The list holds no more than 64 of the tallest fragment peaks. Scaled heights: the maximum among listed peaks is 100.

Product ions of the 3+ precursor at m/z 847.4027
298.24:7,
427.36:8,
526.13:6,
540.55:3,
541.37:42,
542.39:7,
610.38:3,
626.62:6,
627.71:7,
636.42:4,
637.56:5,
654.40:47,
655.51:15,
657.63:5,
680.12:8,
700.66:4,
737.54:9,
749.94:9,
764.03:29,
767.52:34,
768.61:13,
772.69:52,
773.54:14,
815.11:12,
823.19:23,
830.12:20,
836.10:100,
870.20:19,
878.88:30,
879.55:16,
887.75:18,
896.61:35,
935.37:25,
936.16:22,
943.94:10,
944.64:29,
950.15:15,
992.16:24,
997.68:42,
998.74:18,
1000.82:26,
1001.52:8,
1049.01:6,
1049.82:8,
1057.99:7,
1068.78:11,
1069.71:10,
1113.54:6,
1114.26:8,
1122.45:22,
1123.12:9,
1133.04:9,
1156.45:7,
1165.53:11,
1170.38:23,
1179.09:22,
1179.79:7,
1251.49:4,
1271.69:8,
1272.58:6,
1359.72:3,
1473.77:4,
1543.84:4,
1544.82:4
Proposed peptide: FEDELNHWAESNATELLNEIR(+10)
Conf.: 0.99
Precursor error: +0.3 ppm
Cleavages seen: 11 of 20
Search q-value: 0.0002
Observed mass: 2539.186 Da
Order not fixed by the main ion series: F1-E2, D3-E10, I20-R21
Peak annotations: 298.24 y2, 427.36 y3, 541.37 y4, 654.40 y5, 767.52 y6, 896.61 y7, 997.68 y8, 1068.78 y9, 1133.04 y19(2+), 1271.69 b10, 680.12 b11(2+), 1543.84 b13, 772.69 b13(2+), 823.19 b14(2+), 887.75 b15(2+), 943.94 b16(2+), 1000.82 b17(2+), 1122.45 b19(2+), 879.55 y7-17, 626.62 y11-18(2+), 1001.52 y17-18(2+), 542.39 y4+i, 655.51 y5+i, 768.61 y6+i, 998.74 y8+i, 1272.58 b10+i, 1544.82 b13+i

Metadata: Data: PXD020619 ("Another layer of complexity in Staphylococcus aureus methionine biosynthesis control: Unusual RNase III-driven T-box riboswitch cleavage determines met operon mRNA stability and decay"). In terms of species, the sample is from Staphylococcus aureus subsp. aureus str. Newman. Experimental condition: strain: Newman; material: cells; medium: chemically defined medium without methionine; treatment: methionine addition after methionine deprivation; dose: 10 mM methionine. Proteolytic enzyme: trypsin. Fragment m/z values are accurate only to about 0.5.